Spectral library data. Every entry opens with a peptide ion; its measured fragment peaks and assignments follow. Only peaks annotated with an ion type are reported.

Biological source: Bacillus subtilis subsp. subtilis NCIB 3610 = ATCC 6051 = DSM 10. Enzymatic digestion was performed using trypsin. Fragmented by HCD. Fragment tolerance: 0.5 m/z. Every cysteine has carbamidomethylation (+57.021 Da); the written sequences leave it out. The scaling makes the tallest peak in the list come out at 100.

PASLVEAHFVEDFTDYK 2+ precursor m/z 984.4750
238.2	26	b3-H2O
256.2	68	b3
310.2	100	y2
341.2	38	a4
351.2	39	b4-H2O
369.2	65	b4
370.2	19	b4 13C
425.2	38	y3
426.2	12	y3 13C
440.3	21	a5
468.2	26	b5
526.3	19	y4
597.2	19	b6
668.3	20	b7
673.2	26	y5
674.3	14	y5 13C
788.2	20	y6
805.3	18	b8
917.3	14	y7
952.4	14	b9
1016.4	14	y8
1163.5	19	y9
P(correct): 0.99

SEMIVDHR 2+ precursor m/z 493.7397
217.1	88	b2
294.2	6	y2-H2O
312.2	100	y2
330.1	5	b3-H2O
348.2	27	b3
385.9	33	y6 2+
427.2	20	y3
428.3	4	y3 13C
441.4	11	y7-H2O 2+
484.9	26	precursor-H2O 2+
526.3	54	y4
527.2	11	y4 13C
639.3	40	y5
640.2	11	y5 13C
770.3	36	y6
771.3	12	y6 13C
812.4	8	b7
P(correct): 0.99